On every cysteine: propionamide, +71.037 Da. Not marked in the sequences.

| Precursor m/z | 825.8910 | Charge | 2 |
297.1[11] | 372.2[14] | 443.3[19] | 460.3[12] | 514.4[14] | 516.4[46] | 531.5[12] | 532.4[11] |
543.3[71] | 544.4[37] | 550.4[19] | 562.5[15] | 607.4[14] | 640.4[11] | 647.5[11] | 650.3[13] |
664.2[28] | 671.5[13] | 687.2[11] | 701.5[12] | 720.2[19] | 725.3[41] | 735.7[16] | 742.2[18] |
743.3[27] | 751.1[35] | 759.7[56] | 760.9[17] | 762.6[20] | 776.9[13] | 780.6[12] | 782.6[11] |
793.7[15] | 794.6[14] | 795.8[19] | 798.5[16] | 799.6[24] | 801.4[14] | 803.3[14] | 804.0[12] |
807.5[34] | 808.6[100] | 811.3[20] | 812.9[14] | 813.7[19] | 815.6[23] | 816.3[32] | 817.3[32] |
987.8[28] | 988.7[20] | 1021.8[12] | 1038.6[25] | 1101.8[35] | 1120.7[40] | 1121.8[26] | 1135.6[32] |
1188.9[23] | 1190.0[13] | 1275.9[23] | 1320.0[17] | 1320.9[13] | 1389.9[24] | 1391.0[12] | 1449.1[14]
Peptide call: VLFRPSDTANSSNQD (99%)
Cleavages seen: 11 of 14
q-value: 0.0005
From protein: ER membrane protein complex subunit 5 (MMGT1, Q8N4V1)
Residues: 99-113
Organism: Homo sapiens
Neutral mass: 1649.767 Da
Cleavage: one end was not made by the enzyme
Ion assignments: {"y5": 550.4, "y6": 664.2, "y7": 735.7, "y10": 1038.6, "y11": 1135.6, "y13²⁺": 720.2, "b4": 516.4, "b7": 815.6, "b9": 987.8, "b10": 1101.8, "b11": 1188.9, "b12": 1275.9, "b13": 1389.9, "b14²⁺": 759.7, "y6-NH3": 647.5, "b9 13C": 988.7, "b11 13C": 1190.0, "b13 13C": 1391.0}

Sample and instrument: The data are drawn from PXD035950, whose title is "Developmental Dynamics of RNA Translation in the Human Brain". The material is from Homo sapiens. Digestion protease: trypsin. Instrument: LTQ Orbitrap Velos (fragmentation by CID). The fragment scans are low resolution (about ±0.5 m/z).